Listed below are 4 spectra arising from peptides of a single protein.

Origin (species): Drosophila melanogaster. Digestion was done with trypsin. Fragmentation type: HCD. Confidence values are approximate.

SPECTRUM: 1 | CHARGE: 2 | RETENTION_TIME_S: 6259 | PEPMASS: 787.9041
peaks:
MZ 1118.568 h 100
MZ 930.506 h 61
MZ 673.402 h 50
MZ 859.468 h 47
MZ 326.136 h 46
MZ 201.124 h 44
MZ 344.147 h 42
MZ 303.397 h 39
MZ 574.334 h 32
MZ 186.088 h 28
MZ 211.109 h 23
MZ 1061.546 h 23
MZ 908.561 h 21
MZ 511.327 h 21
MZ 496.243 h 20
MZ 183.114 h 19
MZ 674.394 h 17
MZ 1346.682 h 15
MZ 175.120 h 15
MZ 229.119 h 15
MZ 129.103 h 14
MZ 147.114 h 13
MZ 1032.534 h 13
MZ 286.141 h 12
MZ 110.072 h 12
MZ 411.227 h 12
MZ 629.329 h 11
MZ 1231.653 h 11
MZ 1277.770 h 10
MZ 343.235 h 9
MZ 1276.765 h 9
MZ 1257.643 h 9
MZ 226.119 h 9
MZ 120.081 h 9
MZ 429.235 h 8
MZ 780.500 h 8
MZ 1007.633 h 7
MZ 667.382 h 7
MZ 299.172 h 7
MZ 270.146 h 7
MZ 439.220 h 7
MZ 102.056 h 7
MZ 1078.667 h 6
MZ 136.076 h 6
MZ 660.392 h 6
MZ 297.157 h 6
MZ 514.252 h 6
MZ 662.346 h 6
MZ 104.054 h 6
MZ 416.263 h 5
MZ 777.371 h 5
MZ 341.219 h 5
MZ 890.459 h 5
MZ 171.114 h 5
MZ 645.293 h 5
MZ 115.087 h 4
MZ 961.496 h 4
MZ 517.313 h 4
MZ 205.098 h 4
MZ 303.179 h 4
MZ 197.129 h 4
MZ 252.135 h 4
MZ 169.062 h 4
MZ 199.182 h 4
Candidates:
1) EVDIGMAADVGTLQR [fairly high, 90%]
Fragment matches:
m/z 102.056: a1
m/z 104.054: immonium M
m/z 171.114: internal IG
m/z 175.120: y1
m/z 201.124: a2
m/z 211.109: b2-H2O
m/z 229.119: b2
m/z 286.141: internal DIG
m/z 303.179: y2
m/z 326.136: b3-H2O
m/z 344.147: b3
m/z 416.263: y3
m/z 439.220: b4-H2O
m/z 496.243: b5-H2O
m/z 514.252: b5
m/z 517.313: y4
m/z 574.334: y5
m/z 645.293: b6
m/z 673.402: y6
m/z 859.468: y8
m/z 930.506: y9
m/z 1061.546: y10
m/z 1118.568: y11
m/z 1231.653: y12
m/z 1346.682: y13

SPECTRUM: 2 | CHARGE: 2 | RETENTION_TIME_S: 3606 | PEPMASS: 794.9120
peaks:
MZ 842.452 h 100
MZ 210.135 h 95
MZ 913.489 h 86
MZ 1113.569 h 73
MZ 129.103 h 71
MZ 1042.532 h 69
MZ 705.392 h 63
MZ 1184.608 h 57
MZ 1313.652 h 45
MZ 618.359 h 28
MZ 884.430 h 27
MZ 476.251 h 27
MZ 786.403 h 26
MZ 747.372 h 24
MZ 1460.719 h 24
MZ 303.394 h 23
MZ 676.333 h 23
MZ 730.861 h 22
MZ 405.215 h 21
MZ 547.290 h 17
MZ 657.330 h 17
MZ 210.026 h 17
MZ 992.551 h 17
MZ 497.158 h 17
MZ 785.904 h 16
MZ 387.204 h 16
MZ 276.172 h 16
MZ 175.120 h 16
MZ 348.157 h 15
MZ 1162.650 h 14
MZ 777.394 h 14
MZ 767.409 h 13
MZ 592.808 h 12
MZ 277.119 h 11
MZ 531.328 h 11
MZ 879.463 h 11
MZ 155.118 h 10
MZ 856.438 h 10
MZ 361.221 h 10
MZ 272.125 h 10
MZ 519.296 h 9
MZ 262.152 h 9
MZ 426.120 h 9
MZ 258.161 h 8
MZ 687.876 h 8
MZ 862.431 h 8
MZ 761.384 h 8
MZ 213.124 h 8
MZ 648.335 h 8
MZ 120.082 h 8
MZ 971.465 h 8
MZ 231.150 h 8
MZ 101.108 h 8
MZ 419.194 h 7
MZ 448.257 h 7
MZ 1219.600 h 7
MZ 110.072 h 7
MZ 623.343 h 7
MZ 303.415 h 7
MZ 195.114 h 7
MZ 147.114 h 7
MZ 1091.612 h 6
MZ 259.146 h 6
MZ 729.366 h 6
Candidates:
1) KFEAAEAHSSGLVSR [high, 99%]
Fragment matches:
m/z 101.108: a1
m/z 110.072: immonium H
m/z 120.082: immonium F
m/z 175.120: y1
m/z 258.161: b2-H2O
m/z 259.146: b2-NH3
m/z 262.152: y2
m/z 272.125: internal EAA
m/z 276.172: b2
m/z 277.119: internal FE
m/z 348.157: internal FEA
m/z 361.221: y3
m/z 387.204: b3-H2O
m/z 405.215: b3
m/z 419.194: internal FEAA
m/z 448.257: a4
m/z 476.251: b4
m/z 519.296: a5
m/z 531.328: y5
m/z 547.290: b5
m/z 592.808: y12++
m/z 618.359: y6
m/z 648.335: a6
m/z 657.330: y13++
m/z 676.333: b6
m/z 705.392: y7
m/z 729.366: b7-H2O
m/z 730.861: y14++
m/z 747.372: b7
m/z 785.904: p-H2O++
m/z 786.403: p-NH3++
m/z 842.452: y8
m/z 856.438: a8
m/z 884.430: b8
m/z 913.489: y9
m/z 971.465: b9
m/z 1042.532: y10
m/z 1113.569: y11
m/z 1184.608: y12
m/z 1313.652: y13
m/z 1460.719: y14

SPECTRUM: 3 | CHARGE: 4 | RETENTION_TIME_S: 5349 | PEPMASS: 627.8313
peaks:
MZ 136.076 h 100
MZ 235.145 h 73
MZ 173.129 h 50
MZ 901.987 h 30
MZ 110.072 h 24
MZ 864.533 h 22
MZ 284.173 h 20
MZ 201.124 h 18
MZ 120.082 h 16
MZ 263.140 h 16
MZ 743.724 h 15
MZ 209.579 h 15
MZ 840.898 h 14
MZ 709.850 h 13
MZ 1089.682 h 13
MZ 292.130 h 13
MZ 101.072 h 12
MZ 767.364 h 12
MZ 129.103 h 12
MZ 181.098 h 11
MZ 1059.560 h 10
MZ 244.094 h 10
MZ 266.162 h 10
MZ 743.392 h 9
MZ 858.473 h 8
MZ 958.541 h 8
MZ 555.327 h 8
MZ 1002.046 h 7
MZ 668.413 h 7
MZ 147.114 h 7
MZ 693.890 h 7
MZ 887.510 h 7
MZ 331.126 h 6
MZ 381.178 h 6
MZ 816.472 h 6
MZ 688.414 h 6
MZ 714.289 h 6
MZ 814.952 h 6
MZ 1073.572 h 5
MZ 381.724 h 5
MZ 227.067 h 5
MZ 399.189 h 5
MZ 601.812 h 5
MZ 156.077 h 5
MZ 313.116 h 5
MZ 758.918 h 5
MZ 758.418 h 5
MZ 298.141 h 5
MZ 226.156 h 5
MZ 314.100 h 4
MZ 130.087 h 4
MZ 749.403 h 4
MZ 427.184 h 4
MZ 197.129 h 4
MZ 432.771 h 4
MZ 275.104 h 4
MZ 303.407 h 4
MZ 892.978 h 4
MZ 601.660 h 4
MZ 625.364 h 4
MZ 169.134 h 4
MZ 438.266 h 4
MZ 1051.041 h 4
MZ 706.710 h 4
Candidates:
1) VYQDSISSLEHC(cam)PKPVITAVHK [high, 99%]
Fragment matches:
m/z 101.072: immonium Q
m/z 110.072: immonium H
m/z 129.103: y1-H2O
m/z 130.087: y1-NH3
m/z 136.076: immonium Y
m/z 147.114: y1
m/z 169.134: internal PV-CO
m/z 197.129: internal PV
m/z 226.156: internal PK
m/z 235.145: a2
m/z 244.094: internal QD
m/z 263.140: b2
m/z 266.162: y2-H2O
m/z 284.173: y2
m/z 292.130: internal YQ
m/z 313.116: internal QDS-H2O
m/z 331.126: internal QDS
m/z 432.771: y8++
m/z 555.327: y5
m/z 601.660: y16+++
m/z 625.364: y11++
m/z 668.413: y6
m/z 693.890: y12++
m/z 706.710: y19+++
m/z 758.418: y13++
m/z 758.918: y13++ M+1
m/z 814.952: y14++
m/z 858.473: y15++
m/z 864.533: y8
m/z 892.978: y16-H2O++
m/z 901.987: y16++
m/z 1002.046: y18++
m/z 1051.041: y19-NH3++
m/z 1059.560: y19++
m/z 1089.682: y10
Further peaks fit a co-eluting peptide: SLFDSEEDAAQANKLSR (3+), giving b2 201.124, y6 688.414, y7 816.472, y8 887.510, y9 958.541, y10 1073.572

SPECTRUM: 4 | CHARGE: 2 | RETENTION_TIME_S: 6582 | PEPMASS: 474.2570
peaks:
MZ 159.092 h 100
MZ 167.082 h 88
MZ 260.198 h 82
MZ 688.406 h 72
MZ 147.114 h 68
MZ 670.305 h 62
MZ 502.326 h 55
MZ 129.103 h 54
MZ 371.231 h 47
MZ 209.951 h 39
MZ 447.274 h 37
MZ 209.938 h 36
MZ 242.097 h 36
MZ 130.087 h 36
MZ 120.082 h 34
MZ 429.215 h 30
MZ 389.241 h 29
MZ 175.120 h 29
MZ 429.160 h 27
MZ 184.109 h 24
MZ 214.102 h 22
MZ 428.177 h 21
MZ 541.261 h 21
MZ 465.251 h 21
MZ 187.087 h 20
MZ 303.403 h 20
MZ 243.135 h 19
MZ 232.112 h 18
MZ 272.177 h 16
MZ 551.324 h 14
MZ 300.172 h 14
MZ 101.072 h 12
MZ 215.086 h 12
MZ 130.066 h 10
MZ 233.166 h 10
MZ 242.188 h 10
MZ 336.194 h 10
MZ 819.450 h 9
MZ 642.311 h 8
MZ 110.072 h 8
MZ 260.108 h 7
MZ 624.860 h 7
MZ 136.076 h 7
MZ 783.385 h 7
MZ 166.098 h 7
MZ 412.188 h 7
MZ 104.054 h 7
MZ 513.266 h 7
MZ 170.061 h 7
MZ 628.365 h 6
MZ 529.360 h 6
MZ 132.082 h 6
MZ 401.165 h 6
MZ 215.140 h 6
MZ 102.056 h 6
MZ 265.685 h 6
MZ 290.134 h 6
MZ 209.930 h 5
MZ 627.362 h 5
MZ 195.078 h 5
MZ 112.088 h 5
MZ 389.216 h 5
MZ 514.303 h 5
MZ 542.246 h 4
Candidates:
1) QMWLEIK [high, 99%]
Fragment matches:
m/z 101.072: a1
m/z 102.056: immonium E
m/z 104.054: immonium M
m/z 129.103: y1-H2O
m/z 130.087: y1-NH3
m/z 147.114: y1
m/z 159.092: immonium W
m/z 215.140: internal LE-CO
m/z 232.112: a2
m/z 242.097: b2-H2O
m/z 242.188: y2-H2O
m/z 243.135: internal LE
m/z 260.108: b2
m/z 260.198: y2
m/z 272.177: internal WL-CO
m/z 300.172: internal WL
m/z 336.194: y5-NH3++
m/z 371.231: y3-H2O
m/z 389.241: y3
m/z 428.177: b3-H2O
m/z 429.160: b3-NH3
m/z 429.215: internal WLE
m/z 465.251: p-H2O++
m/z 502.326: y4
m/z 541.261: b4-H2O
m/z 542.246: b4-NH3
m/z 670.305: b5-H2O
m/z 688.406: y5
m/z 783.385: b6-H2O
m/z 819.450: y6

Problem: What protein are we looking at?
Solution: Delta(3,5)-Delta(2,4)-dienoyl-CoA isomerase, mitochondrial (Dmel\CG9577, Q9W5W8).

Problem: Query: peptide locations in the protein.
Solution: QMWLEIK (69-75), VYQDSISSLEHCPKPVITAVHK (134-155), EVDIGMAADVGTLQR (183-197), KFEAAEAHSSGLVSR (217-231).

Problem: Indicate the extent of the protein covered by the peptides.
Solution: Coverage 19% (59/312 residues).